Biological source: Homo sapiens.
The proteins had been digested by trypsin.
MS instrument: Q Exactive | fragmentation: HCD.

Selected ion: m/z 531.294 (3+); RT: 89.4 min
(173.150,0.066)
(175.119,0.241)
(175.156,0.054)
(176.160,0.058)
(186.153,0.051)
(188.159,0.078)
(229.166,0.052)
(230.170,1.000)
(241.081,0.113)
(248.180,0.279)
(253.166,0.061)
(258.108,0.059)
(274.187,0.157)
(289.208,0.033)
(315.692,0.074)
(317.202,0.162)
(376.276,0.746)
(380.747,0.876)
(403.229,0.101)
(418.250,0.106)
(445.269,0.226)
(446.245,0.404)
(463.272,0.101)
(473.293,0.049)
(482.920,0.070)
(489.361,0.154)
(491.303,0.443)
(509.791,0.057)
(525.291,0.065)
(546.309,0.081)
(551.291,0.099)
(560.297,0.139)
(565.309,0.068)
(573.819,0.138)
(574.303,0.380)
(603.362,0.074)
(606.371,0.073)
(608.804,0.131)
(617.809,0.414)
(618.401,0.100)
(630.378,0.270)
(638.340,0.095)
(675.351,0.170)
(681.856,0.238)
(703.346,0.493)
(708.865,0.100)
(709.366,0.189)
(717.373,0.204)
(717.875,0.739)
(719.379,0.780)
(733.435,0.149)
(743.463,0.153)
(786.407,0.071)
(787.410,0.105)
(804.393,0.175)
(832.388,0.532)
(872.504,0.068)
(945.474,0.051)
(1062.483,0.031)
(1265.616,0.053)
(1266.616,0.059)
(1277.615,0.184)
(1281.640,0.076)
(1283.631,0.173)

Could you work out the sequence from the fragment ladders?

The precursor ion (m/z 531.294, charge 3+) has a neutral mass of 1590.860 Da.

For the b series, read from the N-terminus and start from a proton (1.007):
b1 317.202: +316.195 = S with the terminal +229.16
b2 446.245: +129.043 = E
b3 574.303: +128.058 = Q
b4 703.346: +129.043 = E
b5 832.388: +129.042 = E
b6 945.474: +113.086 = L/I
What is left from the last b ion to MH+ less water: 628.38 = an unassigned stretch

The steps fix [TMT6plex]-SEQEEL<gap 628.38>, where a mass stands for residues that they leave open. Read L as L or I.

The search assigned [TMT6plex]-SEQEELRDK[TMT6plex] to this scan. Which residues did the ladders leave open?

- RDK[TMT6plex]: calculated 628.386, observed 628.38
Peptide mass: 1590.862 Da (calculated).

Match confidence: near certain
Ions assigned:
- intact tag, 230.17
- internal EQ, 258.11
- a1, 289.21
- y3-NH3^2, 315.69
- b1, 317.20
- y1, 376.28
- y4^2, 380.75
- a2, 418.25
- y5^2, 445.27
- b2, 446.25
- y2-H2O, 473.29
- y2, 491.30
- y6^2, 509.79
- precursor-H2O^3, 525.29
- a3, 546.31
- b7^2, 551.29
- y7-NH3^2, 565.31
- y7^2, 573.82
- b3, 574.30
- b8^2, 608.80
- y3-NH3, 630.38
- y8^2, 638.34
- a4, 675.35
- b4, 703.35
- y4-NH3, 743.46
- a5, 804.39
- b5, 832.39
- y5-NH3, 872.50
- b6, 945.47